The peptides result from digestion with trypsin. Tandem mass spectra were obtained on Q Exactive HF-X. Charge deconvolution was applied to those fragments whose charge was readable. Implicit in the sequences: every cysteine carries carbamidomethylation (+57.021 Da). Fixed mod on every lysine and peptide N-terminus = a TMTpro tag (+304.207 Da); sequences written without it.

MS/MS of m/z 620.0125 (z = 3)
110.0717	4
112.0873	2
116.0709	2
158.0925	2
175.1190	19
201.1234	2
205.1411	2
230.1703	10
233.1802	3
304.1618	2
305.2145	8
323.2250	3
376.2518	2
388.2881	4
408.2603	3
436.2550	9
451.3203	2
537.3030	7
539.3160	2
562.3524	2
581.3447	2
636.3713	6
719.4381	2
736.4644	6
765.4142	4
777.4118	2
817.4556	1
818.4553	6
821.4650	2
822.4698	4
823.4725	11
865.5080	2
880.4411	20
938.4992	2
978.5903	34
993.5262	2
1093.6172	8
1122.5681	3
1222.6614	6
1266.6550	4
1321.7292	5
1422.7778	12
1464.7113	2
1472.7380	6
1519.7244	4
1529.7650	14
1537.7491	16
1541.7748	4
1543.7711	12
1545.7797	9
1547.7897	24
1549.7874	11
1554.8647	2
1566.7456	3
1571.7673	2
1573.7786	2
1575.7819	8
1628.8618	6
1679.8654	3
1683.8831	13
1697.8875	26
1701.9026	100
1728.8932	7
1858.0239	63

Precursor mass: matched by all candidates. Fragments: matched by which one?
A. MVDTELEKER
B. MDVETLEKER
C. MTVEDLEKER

Candidate C, MTVEDLEKER. Matching the b and y ions to the spectrum gives 12 for A, 12 for B and 17 for C.

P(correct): 0.99
Annotated peaks: precursor at 1858.02; y5 at 978.59; b5 at 880.44; y1 at 175.12; y9 at 1422.78; b1 at 436.26; y6 at 1093.62; tag ion at 305.21; b2 at 537.30; b3 at 636.37; y3 at 736.46; y7 at 1222.66; y8 at 1321.73; b4 at 765.41; b7 at 1122.57; a1 at 408.26; b6 at 993.53; y3-NH3 at 719.44; y1-NH3 at 158.09; y2 at 304.16; imm R-NH3 at 112.09; b8 at 1554.86; y4 at 865.51